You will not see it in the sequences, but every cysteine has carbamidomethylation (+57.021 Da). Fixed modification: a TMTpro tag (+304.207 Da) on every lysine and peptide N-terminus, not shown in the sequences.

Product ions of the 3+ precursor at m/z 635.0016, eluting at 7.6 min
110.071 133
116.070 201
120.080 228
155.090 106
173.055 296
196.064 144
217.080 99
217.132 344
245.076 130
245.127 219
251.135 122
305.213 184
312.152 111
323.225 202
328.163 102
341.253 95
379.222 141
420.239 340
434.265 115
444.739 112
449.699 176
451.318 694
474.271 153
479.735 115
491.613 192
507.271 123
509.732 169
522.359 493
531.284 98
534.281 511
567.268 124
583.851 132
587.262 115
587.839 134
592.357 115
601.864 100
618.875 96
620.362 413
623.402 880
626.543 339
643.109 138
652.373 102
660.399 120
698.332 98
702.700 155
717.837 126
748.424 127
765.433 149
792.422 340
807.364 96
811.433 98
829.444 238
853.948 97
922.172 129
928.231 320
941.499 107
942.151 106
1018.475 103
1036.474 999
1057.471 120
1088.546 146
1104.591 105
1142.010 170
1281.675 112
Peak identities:
  1036.474 b7
  623.402 y3
  451.318 y1
  522.359 y2
  420.239 b1
  120.080 imm. F
  305.213 tag ion
  507.271 b2
  592.357 a3
  434.265 y5++
Possible sequences:
1. DSIGDEDPFTAK, 99%
Mods: only the fixed ones
Calculated monoisotopic mass: 1901.9868 Da
Intensity explained: 32%
Backbone bonds with an ion: 6 of 11
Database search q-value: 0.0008
Protein: Intraflagellar transport protein 122 homolog (IFT122, Q9HBG6)
Order not fixed by the main ion series: I3-D7, P8-F9

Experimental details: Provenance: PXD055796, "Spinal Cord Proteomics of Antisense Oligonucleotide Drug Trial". Sample origin: Homo sapiens. The sample: run type: fraction series; material: spinal cord tissue; extract: high-pH reversed-phase peptide fraction; fraction: 49. Proteins were digested with trypsin. The fragmentation method was HCD, and the measurements were made on Orbitrap Astral.